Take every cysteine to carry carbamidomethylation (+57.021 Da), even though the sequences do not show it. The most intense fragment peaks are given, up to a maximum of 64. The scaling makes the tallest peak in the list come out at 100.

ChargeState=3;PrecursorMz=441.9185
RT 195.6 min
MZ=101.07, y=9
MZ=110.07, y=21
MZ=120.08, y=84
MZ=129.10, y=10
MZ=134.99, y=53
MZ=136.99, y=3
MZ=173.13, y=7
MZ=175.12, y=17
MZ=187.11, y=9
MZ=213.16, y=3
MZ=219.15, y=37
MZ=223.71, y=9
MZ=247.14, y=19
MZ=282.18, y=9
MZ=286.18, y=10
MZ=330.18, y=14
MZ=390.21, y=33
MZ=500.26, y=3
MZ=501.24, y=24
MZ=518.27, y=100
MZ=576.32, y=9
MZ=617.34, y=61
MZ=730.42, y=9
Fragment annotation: 175.12: y1 +R, 390.21: y3 +NT, 518.27: y4 +Q, 617.34: y5 +V, 730.42: y6 +L, 247.14: b2 +VF, 500.26: y4-H2O, 501.24: y4-NH3, 219.15: a2, 213.16: internal-LV, 101.07: Q immonium, 120.08: F immonium
Top candidate: VFFSLLVQNTR
Posterior probability: 99%
Lower-ranked matches: none close
Molecular formula: C62H98N16O16
Precursor mass error: -0.8 ppm
Intensity explained: 72%
Cleavages seen: 6 of 10
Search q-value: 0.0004
Organism: Pseudomonas putida

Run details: Species of origin: Pseudomonas putida KT2440. Experimental condition: strain: PaW85 (KT2440 isogenic); material: whole cells; genotype: wild type; medium: M9 glucose + casamino acids; time: mid-log phase. Protease: trypsin. Analysis was carried out on LTQ Orbitrap XL.